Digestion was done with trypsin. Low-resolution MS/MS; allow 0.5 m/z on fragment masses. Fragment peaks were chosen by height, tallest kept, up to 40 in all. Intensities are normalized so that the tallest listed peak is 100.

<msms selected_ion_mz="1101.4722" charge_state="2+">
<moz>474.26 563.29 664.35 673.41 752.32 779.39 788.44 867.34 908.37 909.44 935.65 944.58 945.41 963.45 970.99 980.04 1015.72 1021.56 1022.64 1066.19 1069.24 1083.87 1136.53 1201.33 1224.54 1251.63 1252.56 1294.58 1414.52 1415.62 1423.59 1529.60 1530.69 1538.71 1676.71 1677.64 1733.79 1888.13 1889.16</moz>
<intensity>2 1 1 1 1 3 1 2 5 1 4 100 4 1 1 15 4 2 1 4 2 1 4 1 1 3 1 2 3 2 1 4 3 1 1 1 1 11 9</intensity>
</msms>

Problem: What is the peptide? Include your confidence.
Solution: ATAAPGGFDYDDIEDTDEATK
Estimated confidence: 99%

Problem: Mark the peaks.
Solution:
| m/z | ion |
|---|---|
| 944.58 | y17(2+) |
| 980.04 | y18(2+) |
| 908.37 | y8 |
| 1529.60 | y13 |
| 935.65 | y17-H2O(2+) |
| 1066.19 | y20(2+) |
| 1136.53 | y10 |
| 1015.72 | y19(2+) |
| 779.39 | y7 |
| 1414.52 | y12 |
| 1251.63 | y11 |
| 1530.69 | y13+i |
| 1021.56 | y9 |
| 1415.62 | y12+i |
| 1294.58 | b13 |
| 664.35 | y6 |
| 1252.56 | y11+i |
| 673.41 | b8 |
| 788.44 | b9 |
| 563.29 | y5 |
| 1423.59 | b14 |
| 909.44 | y8+i |
| 1022.64 | y9+i |
| 1538.71 | b15 |

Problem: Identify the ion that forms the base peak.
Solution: m/z 944.58 is labelled y17(2+), which refers to the last 17 residues (PGGFDYDDIEDTDEATK), charge 2+.

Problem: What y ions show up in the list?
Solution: y5, y6, y7, y8, y9, y10, y11, y12, y13, y17, y18, y19 and y20.